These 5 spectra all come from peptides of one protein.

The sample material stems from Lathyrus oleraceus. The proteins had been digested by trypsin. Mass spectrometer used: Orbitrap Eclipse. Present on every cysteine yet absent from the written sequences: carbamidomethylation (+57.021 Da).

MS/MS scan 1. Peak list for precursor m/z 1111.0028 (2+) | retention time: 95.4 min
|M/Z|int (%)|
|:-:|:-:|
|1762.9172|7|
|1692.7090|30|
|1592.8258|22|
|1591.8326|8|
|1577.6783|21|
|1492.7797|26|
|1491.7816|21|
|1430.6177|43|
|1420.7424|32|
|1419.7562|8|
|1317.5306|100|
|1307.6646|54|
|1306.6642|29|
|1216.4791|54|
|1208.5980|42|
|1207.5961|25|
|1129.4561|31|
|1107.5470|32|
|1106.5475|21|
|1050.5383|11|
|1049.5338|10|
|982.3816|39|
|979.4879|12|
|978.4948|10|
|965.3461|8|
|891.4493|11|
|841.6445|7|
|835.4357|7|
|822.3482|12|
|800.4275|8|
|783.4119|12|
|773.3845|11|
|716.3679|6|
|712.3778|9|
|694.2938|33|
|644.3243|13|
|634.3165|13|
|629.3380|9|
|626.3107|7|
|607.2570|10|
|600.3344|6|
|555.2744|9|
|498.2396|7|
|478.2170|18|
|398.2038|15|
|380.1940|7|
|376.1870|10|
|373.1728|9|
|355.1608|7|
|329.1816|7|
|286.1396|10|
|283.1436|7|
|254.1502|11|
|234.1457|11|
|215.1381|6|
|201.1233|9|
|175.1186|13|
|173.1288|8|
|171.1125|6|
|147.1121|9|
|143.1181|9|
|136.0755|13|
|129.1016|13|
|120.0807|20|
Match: ASLGSIDFITSFCQSEDESK
Est. probability: 0.99
Annotated peaks: 120.0807 -> immonium F, 129.1016 -> y1-18, 143.1181 -> int. LG-28, 147.1121 -> y1, 171.1125 -> int. LG, 173.1288 -> int. SL-28, 201.1233 -> int. SL, 215.1381 -> int. IT, 234.1457 -> y2, 254.1502 -> b3-18, 329.1816 -> b4, 373.1728 -> int. GSID, 376.1870 -> int. IDF, 398.2038 -> b5-18, 478.2170 -> y4, 607.2570 -> y5, 626.3107 -> b7-18, 644.3243 -> b7, 694.2938 -> y6, 773.3845 -> b8-18, 822.3482 -> y7, 965.3461 -> y8-17, 982.3816 -> y8, 1129.4561 -> y9, 1216.4791 -> y10, 1317.5306 -> y11, 1430.6177 -> y12, 1577.6783 -> y13, 1692.7090 -> y14

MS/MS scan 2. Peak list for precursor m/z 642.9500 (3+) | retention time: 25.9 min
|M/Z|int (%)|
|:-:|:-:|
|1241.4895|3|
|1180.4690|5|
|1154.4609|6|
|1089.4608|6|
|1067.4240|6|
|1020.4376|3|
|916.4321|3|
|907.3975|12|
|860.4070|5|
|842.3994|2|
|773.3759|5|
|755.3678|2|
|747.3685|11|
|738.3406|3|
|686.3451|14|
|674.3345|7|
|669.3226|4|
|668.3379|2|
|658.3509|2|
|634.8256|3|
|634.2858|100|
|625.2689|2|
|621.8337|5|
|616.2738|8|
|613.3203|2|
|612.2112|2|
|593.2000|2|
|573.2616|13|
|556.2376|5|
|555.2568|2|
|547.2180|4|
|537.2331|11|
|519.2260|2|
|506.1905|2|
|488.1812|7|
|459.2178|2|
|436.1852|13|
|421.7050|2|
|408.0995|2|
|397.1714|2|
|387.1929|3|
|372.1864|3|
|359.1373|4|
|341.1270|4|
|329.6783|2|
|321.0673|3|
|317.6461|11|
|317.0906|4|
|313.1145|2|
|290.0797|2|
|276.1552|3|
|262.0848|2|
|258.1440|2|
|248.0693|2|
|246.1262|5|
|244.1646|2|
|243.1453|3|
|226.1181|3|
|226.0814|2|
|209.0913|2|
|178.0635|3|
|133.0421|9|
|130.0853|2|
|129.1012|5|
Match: NKESNISSCCIPTCEK
Est. probability: 0.99
Annotated peaks: 129.1012 -> y1-18, 130.0853 -> y1-17, 133.0421 -> immonium C(cam), 226.1181 -> b2-17, 243.1453 -> b2, 248.0693 -> int. SC, 258.1440 -> y2-18, 262.0848 -> int. TC, 276.1552 -> y2, 290.0797 -> int. CE, 317.6461 -> y5(2+), 321.0673 -> int. CC, 341.1270 -> int. PTC-18, 359.1373 -> int. PTC, 372.1864 -> b3, 387.1929 -> b7(2+), 408.0995 -> int. SCC, 421.7050 -> b8-18(2+), 436.1852 -> y3, 459.2178 -> b4, 488.1812 -> int. PTCE, 519.2260 -> y4-18, 537.2331 -> y4, 556.2376 -> b5-17, 573.2616 -> b5, 616.2738 -> y5-18, 634.2858 -> y5, 658.3509 -> a6, 668.3379 -> b6-18, 669.3226 -> b6-17, 686.3451 -> b6, 747.3685 -> y6, 755.3678 -> b7-18, 773.3759 -> b7, 842.3994 -> b8-18, 860.4070 -> b8, 907.3975 -> y7, 1020.4376 -> b9, 1067.4240 -> y8, 1154.4609 -> y9, 1180.4690 -> b10, 1241.4895 -> y10

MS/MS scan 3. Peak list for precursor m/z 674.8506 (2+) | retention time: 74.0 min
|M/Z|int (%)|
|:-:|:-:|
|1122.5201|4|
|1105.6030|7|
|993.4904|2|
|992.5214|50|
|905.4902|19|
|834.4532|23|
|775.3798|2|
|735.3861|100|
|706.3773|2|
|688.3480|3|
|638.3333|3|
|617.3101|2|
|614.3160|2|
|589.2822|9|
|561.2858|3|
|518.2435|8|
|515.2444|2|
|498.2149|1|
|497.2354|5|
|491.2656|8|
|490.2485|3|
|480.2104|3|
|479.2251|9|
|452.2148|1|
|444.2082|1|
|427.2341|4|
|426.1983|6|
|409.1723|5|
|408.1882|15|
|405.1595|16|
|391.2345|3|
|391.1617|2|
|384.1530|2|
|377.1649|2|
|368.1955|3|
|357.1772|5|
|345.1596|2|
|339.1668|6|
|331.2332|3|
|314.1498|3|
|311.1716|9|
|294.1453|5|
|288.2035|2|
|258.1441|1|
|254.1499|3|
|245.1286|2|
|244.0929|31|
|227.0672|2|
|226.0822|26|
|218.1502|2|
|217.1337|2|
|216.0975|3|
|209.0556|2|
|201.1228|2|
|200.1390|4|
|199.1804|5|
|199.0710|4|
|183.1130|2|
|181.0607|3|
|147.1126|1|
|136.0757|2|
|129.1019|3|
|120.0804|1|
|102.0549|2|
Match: ENISAVPFCIAK
Est. probability: 0.99
Annotated peaks: 102.0549 -> a1, 120.0804 -> immonium F, 129.1019 -> y1-18, 147.1126 -> y1, 200.1390 -> y2-18, 201.1228 -> y2-17, 216.0975 -> a2, 217.1337 -> int. PF-28, 218.1502 -> y2, 226.0822 -> b2-18, 227.0672 -> b2-17, 244.0929 -> b2, 245.1286 -> int. PF, 258.1441 -> int. SAV, 331.2332 -> y3, 339.1668 -> b3-18, 345.1596 -> int. CIA, 357.1772 -> b3, 368.1955 -> y6(2+), 405.1595 -> int. PFC, 426.1983 -> b4-18, 444.2082 -> b4, 491.2656 -> y4, 497.2354 -> b5-18, 498.2149 -> b5-17, 515.2444 -> b5, 518.2435 -> int. PFCI, 589.2822 -> int. PFCIA, 614.3160 -> b6, 638.3333 -> y5, 735.3861 -> y6, 834.4532 -> y7, 905.4902 -> y8, 992.5214 -> y9, 1105.6030 -> y10

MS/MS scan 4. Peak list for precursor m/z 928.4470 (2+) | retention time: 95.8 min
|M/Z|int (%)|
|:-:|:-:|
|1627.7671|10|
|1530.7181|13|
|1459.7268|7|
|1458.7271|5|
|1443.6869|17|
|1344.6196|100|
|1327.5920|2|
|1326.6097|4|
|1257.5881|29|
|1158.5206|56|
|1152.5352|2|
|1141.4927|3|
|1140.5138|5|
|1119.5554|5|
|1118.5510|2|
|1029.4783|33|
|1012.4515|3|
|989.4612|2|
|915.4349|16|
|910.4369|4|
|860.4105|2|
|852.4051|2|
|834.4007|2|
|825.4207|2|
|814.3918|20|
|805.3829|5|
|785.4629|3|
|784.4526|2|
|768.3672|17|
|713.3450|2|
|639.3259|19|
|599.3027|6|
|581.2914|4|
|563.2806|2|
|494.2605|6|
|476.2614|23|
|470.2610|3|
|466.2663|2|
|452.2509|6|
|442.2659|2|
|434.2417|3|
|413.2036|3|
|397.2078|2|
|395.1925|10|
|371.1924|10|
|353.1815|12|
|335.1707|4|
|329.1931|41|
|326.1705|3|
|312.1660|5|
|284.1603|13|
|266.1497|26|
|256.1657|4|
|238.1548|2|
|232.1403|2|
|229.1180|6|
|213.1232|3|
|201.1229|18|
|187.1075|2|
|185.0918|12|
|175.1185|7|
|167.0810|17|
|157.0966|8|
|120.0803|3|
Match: DLPSVSVENFEYFPGR
Est. probability: 0.99
Annotated peaks: 120.0803 -> immonium F, 157.0966 -> int. PS-28, 167.0810 -> int. PS-18, 175.1185 -> y1, 185.0918 -> int. PS, 187.1075 -> int. SV, 201.1229 -> a2, 229.1180 -> b2, 232.1403 -> y2, 266.1497 -> int. PSV-18, 284.1603 -> int. PSV, 312.1660 -> y3-17, 326.1705 -> b3, 329.1931 -> y3, 371.1924 -> int. PSVS, 395.1925 -> b4-18, 413.2036 -> b4, 470.2610 -> int. PSVSV, 476.2614 -> y4, 494.2605 -> b5-18, 581.2914 -> b6-18, 599.3027 -> b6, 639.3259 -> y5, 713.3450 -> y12-18(2+), 768.3672 -> y6, 805.3829 -> y14-18(2+), 814.3918 -> y14(2+), 915.4349 -> y7, 1012.4515 -> y8-17, 1029.4783 -> y8, 1140.5138 -> y9-18, 1141.4927 -> y9-17, 1158.5206 -> y9, 1257.5881 -> y10, 1326.6097 -> y11-18, 1327.5920 -> y11-17, 1344.6196 -> y11, 1443.6869 -> y12, 1530.7181 -> y13, 1627.7671 -> y14

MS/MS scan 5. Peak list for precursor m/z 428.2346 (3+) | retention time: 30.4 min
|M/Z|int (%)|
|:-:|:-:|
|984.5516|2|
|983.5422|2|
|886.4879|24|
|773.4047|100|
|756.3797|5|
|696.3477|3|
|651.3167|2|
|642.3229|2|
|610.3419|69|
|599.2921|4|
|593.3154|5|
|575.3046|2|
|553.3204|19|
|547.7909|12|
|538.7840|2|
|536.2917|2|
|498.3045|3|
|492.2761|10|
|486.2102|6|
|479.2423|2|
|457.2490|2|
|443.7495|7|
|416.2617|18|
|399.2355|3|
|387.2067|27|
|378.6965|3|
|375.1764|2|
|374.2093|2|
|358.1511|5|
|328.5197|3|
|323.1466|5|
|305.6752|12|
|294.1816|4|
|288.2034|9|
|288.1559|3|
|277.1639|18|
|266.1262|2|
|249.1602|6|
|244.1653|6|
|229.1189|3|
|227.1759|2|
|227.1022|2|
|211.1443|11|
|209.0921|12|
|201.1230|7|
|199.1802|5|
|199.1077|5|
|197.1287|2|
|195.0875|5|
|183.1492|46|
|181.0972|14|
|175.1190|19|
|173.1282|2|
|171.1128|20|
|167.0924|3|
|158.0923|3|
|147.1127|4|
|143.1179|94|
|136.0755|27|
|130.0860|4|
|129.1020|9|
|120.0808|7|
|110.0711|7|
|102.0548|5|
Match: AVEPIYGHQIR
Est. probability: 0.99
Annotated peaks: 102.0548 -> immonium E, 110.0711 -> immonium H, 136.0755 -> immonium Y, 143.1179 -> a2, 158.0923 -> y1-17, 167.0924 -> int. GH-28, 171.1128 -> b2, 175.1190 -> y1, 183.1492 -> int. PI-28, 195.0875 -> int. GH, 199.1077 -> int. EP-28, 201.1230 -> int. VE-28, 209.0921 -> int. EP-18, 211.1443 -> int. PI, 227.1022 -> int. EP, 229.1189 -> int. VE, 266.1262 -> int. HQ, 277.1639 -> y4(2+), 288.2034 -> y2, 305.6752 -> y5(2+), 323.1466 -> int. GHQ, 328.5197 -> y8(3+), 358.1511 -> int. YGH, 374.2093 -> int. PIY, 378.6965 -> y6-17(2+), 387.2067 -> y6(2+), 399.2355 -> y3-17, 416.2617 -> y3, 443.7495 -> y7(2+), 486.2102 -> int. YGHQ, 492.2761 -> y8(2+), 536.2917 -> y4-17, 547.7909 -> y9-18(2+), 553.3204 -> y4, 593.3154 -> y5-17, 610.3419 -> y5, 696.3477 -> int. PIYGHQ, 756.3797 -> y6-17, 773.4047 -> y6, 886.4879 -> y7, 983.5422 -> y8, 984.5516 -> y8 M+1

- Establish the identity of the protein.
  Cadmium/zinc-transporting ATPase hma1 (KIW84_042571, A0A9D4XBI5, Pisum sativum).

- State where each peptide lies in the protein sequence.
  AVEPIYGHQIR (468-478), NKESNISSCCIPTCEK (479-494), DLPSVSVENFEYFPGR (523-538), ASLGSIDFITSFCQSEDESK (559-578), ENISAVPFCIAK (720-731).

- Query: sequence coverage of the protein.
  Of the 827 residues in the protein, the peptides cover 75, or 9%.